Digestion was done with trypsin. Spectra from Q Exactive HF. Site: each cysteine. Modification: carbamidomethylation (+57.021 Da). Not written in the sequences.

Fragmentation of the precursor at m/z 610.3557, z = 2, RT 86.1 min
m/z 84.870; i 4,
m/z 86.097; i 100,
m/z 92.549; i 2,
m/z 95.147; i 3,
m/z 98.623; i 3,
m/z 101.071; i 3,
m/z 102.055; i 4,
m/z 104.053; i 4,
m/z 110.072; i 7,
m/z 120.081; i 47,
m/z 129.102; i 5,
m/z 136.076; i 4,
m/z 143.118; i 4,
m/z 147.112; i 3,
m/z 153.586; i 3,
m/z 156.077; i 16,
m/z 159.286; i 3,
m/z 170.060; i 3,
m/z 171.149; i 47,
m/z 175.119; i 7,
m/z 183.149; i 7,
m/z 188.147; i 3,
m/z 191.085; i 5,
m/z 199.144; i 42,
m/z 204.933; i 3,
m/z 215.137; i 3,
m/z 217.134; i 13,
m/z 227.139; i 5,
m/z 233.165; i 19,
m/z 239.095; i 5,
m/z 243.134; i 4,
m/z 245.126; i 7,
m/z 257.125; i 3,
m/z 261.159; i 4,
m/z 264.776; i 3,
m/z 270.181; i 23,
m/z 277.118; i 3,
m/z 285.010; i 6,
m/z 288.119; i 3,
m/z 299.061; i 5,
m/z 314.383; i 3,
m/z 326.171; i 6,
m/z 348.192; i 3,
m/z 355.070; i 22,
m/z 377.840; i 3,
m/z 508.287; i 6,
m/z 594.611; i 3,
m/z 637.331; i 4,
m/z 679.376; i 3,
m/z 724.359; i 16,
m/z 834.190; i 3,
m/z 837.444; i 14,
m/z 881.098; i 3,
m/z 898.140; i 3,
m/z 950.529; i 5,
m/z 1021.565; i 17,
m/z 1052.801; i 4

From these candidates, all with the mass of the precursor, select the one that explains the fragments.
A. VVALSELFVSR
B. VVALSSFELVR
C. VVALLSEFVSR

C

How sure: near certain, 99%
Ions assigned: 86.097 imm L/I, 120.081 imm F, 171.149 a2, 199.144 b2, 270.181 b3, 1021.565 y9, 724.359 y6, 837.444 y7, 175.119 y1, 245.126 y2-NH3, 508.287 y4, 950.529 y8, 102.055 imm E, 637.331 y5, 277.118 internal-EF